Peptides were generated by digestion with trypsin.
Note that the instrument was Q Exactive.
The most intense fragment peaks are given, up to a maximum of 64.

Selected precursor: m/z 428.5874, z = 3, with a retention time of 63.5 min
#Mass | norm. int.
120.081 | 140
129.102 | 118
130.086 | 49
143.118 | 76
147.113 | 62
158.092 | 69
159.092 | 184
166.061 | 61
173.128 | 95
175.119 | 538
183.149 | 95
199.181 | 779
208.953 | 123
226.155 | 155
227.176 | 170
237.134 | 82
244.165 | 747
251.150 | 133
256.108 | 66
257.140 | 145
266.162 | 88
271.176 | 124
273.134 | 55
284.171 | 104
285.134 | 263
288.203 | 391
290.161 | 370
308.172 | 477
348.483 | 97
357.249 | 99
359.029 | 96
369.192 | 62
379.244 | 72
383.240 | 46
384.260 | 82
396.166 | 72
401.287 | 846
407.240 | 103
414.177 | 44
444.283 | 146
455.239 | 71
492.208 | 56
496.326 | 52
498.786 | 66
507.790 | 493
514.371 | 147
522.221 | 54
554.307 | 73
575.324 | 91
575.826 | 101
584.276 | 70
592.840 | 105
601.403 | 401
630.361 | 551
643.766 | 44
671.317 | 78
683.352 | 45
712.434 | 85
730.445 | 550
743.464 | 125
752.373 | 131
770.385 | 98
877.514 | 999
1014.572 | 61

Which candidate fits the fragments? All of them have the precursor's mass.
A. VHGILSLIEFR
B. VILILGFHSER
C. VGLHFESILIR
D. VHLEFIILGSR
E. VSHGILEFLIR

Option C: VGLHFESILIR. Ion types: b and y; matched: 5 for A, 2 for B, 14 for C, 3 for D and 5 for E.

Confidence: confident
Fragment annotation: 120.081 (immonium F) | 129.102 (a2) | 158.092 (y1-NH3) | 175.119 (y1) | 199.181 (IL-CO internal) | 227.176 (IL internal) | 251.150 (LH internal) | 257.140 (HF-CO internal) | 271.176 (y2-NH3) | 285.134 (HF internal) | 288.203 (y2) | 308.172 (GLH internal) | 379.244 (a4) | 384.260 (y3-NH3) | 396.166 (HFE-H2O internal) | 401.287 (y3) | 407.240 (b4) | 414.177 (HFE internal) | 455.239 (GLHF internal) | 507.790 (y8++) | 514.371 (y4) | 554.307 (b5) | 592.840 (y10++) | 601.403 (y5) | 683.352 (b6) | 712.434 (y6-H2O) | 730.445 (y6) | 752.373 (b7-H2O) | 770.385 (b7) | 877.514 (y7) | 1014.572 (y8)